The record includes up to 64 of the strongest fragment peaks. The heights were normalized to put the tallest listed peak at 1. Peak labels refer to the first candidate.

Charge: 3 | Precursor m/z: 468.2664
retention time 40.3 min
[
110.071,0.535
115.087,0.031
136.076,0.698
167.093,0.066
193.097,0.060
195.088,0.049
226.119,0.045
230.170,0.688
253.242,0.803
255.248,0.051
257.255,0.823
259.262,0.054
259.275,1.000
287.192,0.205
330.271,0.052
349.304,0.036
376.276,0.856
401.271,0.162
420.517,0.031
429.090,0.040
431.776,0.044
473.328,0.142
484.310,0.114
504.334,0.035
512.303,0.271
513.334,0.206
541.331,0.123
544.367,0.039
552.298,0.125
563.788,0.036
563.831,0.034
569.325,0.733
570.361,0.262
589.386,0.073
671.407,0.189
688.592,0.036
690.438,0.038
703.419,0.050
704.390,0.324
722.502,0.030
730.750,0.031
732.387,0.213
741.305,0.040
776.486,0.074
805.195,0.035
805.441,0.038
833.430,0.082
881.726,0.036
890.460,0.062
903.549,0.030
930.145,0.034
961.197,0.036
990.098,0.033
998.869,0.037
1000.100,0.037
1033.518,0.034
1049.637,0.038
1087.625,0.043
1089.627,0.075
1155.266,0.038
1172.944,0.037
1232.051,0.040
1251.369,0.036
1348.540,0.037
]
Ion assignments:
376.276: y1
569.325: b4
136.076: imm(Y)
230.170: cleaved tag
110.071: imm(H)
704.390: a5
512.303: b3
570.361: y3
732.387: b5
513.334: y2
287.192: b1
671.407: y4
552.298: b4-NH3
541.331: a4
484.310: a3
833.430: b6
167.093: int. GH-CO
890.460: b7
195.088: int. GH
226.119: int. PQ
805.441: a6
Peptide call: (+229.16)-GPQGYTGHK(+229.16) 99%
Modifications: a TMT 6/10/11-plex tag on the N-terminus and a TMT 6/10/11-plex tag on K9
Molecular formula: C57[13C]8H101N15[15N]2O17
Precursor error: +0.2 ppm
Explained intensity: 57%
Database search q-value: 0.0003
Precursor neutral mass: 1401.777 Da
Residues the ladder does not order: P2-Q3

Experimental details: organism=Mytilus galloprovincialis. Protease for the digest: trypsin. Spectrometer: LTQ Orbitrap Elite.